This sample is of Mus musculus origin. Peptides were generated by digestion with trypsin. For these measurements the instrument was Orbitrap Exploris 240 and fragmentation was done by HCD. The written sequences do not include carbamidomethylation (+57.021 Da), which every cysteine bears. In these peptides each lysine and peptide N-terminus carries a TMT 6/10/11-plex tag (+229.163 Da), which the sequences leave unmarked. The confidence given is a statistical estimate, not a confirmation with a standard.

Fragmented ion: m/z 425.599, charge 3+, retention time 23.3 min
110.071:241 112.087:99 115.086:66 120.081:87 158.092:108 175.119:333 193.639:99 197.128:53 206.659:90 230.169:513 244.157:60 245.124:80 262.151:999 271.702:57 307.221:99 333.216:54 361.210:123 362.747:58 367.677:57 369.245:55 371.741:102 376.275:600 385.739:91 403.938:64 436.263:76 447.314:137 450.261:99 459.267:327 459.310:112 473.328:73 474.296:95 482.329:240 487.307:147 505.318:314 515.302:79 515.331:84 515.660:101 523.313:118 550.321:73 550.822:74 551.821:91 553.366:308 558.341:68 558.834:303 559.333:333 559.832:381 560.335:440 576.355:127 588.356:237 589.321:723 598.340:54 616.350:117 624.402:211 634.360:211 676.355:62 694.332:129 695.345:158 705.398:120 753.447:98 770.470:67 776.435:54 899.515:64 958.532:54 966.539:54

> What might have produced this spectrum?
#1 RIAAEEK	very high

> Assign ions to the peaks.
112.087 = R-NH3 immonium, 193.639 = b1^2+, 230.169 = whole tag, 244.157 = y2-H2O^2+, 376.275 = y1, 385.739 = b5^2+, 450.261 = b6^2+, 482.329 = b2-NH3, 487.307 = y2-H2O, 505.318 = y2, 553.366 = b3-NH3, 616.350 = y3-H2O, 624.402 = b4-NH3, 634.360 = y3, 705.398 = y4, 753.447 = b5-NH3, 770.470 = b5, 776.435 = y5, 899.515 = b6